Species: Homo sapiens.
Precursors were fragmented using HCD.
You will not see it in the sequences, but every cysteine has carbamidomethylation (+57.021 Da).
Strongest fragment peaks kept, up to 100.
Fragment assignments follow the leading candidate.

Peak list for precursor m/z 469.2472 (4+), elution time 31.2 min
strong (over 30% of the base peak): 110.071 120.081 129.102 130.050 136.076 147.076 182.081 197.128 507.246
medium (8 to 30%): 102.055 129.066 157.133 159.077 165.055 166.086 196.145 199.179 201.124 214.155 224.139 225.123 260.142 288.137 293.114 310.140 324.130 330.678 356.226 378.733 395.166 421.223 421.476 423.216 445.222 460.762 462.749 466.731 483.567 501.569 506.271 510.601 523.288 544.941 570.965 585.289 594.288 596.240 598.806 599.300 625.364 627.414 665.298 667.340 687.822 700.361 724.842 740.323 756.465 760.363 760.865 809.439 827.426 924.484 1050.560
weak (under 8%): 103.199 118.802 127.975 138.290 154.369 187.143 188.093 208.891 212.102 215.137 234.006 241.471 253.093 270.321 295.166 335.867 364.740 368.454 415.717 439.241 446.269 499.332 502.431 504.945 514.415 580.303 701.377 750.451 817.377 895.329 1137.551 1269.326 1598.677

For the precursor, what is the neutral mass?
1872.960 Da. Working: subtract the proton mass 1.00728 from the m/z, then multiply by 4.

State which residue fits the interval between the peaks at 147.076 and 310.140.
A gap of 163.064 fits tyrosine (Y), residue mass 163.063.

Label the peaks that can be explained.
* 147.076 = y1 +Q
* 310.140 = y2 +Y
* 827.426 = y6
* 924.484 = y7 +P
* 462.749 = y7++
* 506.271 = y8++ +S
* 598.806 = y10++ +AN
* 667.340 = y11++ +H
* 445.222 = y11+++
* 724.842 = y12++ +D
* 483.567 = y12+++
* 760.363 = y13++ +A
* 507.246 = y13+++
* 544.941 = y14+++ +L
* 129.066 = y1-H2O
* 130.050 = y1-NH3
* 293.114 = y2-NH3
* 224.139 = b2-H2O
* 225.123 = b2-NH3
* 523.288 = b5-H2O
* 330.678 = b6-H2O++
* 423.216 = b8-H2O++
* 466.731 = b9-H2O++
* 214.155 = a2
* 212.102 = int PN
* 253.093 = int DH
* 324.130 = int ADH
* 395.166 = int ADHA
* 110.071 = imm(H)
* 120.081 = imm(F)
* 136.076 = imm(Y)
* 760.865 = y13++ 13C

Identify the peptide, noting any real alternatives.
QLLADHANSPNKKFYQ
Estimated confidence: 0.90
Also possible: n/a